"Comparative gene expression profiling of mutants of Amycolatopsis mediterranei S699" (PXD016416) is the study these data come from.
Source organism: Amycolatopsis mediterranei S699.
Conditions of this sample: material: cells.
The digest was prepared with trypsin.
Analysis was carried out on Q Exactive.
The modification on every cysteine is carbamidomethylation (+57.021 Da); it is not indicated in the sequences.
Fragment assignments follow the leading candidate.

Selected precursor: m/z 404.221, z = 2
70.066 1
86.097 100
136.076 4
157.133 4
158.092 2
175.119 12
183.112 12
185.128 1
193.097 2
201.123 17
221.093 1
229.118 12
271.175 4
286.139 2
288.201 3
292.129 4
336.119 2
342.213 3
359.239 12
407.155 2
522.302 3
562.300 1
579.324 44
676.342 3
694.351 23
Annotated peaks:
* 86.097 = imm. L/I
* 136.076 = imm. Y
* 157.133 = internal AL-CO
* 158.092 = y1-NH3
* 175.119 = y1
* 185.128 = internal AL
* 193.097 = internal GY-CO
* 201.123 = a2
* 221.093 = internal GY
* 229.118 = b2
* 271.175 = y2-NH3
* 286.139 = b3
* 288.201 = y2
* 292.129 = internal GYA
* 336.119 = internal DGY
* 342.213 = y3-NH3
* 359.239 = y3
* 407.155 = internal DGYA
* 522.302 = y4
* 562.300 = y5-NH3
* 579.324 = y5
* 676.342 = y6-H2O
* 694.351 = y6
Leading candidate: LDGYALR [very high, 99%]
Modifications: none
Matched intensity: 95%
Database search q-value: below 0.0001
Stretches of unproven order: none